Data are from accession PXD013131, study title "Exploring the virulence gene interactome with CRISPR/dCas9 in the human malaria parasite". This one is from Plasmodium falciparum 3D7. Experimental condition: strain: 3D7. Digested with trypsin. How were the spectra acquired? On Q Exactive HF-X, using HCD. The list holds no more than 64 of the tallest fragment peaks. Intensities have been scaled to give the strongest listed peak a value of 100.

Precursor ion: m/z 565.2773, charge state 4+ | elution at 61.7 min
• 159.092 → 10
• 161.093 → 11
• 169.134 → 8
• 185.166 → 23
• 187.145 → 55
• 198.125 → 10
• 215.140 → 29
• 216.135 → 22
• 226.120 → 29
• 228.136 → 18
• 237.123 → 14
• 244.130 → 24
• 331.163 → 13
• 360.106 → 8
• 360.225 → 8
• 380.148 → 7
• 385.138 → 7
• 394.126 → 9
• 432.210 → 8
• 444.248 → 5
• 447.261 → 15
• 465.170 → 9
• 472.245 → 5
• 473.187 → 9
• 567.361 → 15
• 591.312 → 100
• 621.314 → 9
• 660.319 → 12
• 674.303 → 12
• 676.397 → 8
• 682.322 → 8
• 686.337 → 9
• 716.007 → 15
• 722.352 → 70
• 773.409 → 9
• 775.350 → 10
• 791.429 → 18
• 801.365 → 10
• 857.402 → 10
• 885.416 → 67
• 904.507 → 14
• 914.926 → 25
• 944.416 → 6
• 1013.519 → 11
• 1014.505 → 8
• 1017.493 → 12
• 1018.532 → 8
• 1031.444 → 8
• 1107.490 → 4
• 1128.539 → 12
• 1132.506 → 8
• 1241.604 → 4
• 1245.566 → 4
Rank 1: LTSKDLDDELDKYMGSSNVK
P(correct): 0.98
Formula: C95H156N24O37S | Calculated monoisotopic mass: 2257.0784 Da | Mass error: +0.8 ppm | Explained intensity: 62% | Backbone bonds with an ion: 12 of 19 | From protein: FoP domain-containing protein, putative (PF3D7_0519700, C0H4F1)
Marked peaks:
• 159.092 → 10 = n/a
• 161.093 → 11 = n/a
• 169.134 → 8 = n/a
• 185.166 → 23 = n/a
• 187.145 → 55 = a2
• 198.125 → 10 = internal SK-18
• 215.140 → 29 = b2
• 216.135 → 22 = internal SK
• 226.120 → 29 = n/a
• 228.136 → 18 = n/a
• 237.123 → 14 = n/a
• 244.130 → 24 = internal KD
• 331.163 → 13 = internal SKD
• 360.106 → 8 = internal DDE
• 360.225 → 8 = y3
• 380.148 → 7 = n/a
• 385.138 → 7 = n/a
• 394.126 → 9 = n/a
• 432.210 → 8 = internal TSKD
• 444.248 → 5 = internal SKDL
• 447.261 → 15 = y4
• 465.170 → 9 = n/a
• 472.245 → 5 = internal KDLD
• 473.187 → 9 = internal LDDE
• 567.361 → 15 = n/a
• 591.312 → 100 = y6
• 621.314 → 9 = y11^2
• 660.319 → 12 = n/a
• 674.303 → 12 = n/a
• 676.397 → 8 = n/a
• 682.322 → 8 = n/a
• 686.337 → 9 = n/a
• 716.007 → 15 = n/a
• 722.352 → 70 = y7
• 773.409 → 9 = b7
• 775.350 → 10 = n/a
• 791.429 → 18 = n/a
• 801.365 → 10 = n/a
• 857.402 → 10 = y15^2
• 885.416 → 67 = y8
• 904.507 → 14 = n/a
• 914.926 → 25 = y16^2
• 944.416 → 6 = n/a
• 1013.519 → 11 = y9
• 1014.505 → 8 = n/a
• 1017.493 → 12 = b9
• 1018.532 → 8 = n/a
• 1031.444 → 8 = n/a
• 1107.490 → 4 = n/a
• 1128.539 → 12 = y10
• 1132.506 → 8 = n/a
• 1241.604 → 4 = y11
• 1245.566 → 4 = n/a